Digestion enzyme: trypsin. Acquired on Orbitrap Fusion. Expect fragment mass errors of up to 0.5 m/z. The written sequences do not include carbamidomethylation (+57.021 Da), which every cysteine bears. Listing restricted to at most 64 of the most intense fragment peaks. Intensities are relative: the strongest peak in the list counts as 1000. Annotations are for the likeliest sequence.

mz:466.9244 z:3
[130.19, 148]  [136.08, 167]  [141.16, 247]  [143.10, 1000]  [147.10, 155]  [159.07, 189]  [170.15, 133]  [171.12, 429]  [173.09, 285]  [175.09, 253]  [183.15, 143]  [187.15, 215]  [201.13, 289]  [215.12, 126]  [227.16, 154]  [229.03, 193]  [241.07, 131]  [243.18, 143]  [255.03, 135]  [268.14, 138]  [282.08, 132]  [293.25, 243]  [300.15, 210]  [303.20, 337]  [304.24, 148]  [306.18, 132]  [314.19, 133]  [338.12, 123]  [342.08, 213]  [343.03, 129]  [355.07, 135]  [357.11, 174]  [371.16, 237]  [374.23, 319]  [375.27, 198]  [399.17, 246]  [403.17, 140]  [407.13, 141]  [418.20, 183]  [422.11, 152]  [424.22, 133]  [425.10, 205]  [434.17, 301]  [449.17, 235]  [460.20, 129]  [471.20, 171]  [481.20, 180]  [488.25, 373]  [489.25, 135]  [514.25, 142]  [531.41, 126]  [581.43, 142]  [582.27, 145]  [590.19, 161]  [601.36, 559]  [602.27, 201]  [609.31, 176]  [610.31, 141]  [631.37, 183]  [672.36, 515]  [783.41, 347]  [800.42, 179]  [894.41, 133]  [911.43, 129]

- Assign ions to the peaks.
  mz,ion
143.10,a2
147.10,y1
171.12,b2
300.15,b3
303.20,y3
371.16,b4
374.23,y4
471.20,y5-NH3
488.25,y5
489.25,y5 isotope
601.36,y6
602.27,y6 isotope
672.36,y7
800.42,y8
911.43,b9

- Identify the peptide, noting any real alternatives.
  GIEAVEQALNAGVK
Chance of being right: 99%
Not ruled out: none found

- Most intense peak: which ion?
  The peak at m/z 143.10 is the ion a2, which here means the first 2 residues (GI), charge 1+, minus CO.

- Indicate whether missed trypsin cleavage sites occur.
  It has none.

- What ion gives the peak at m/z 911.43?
  The peak at m/z 911.43 is the ion b9, which here means the first 9 residues (GIEAVEQAL), charge 1+.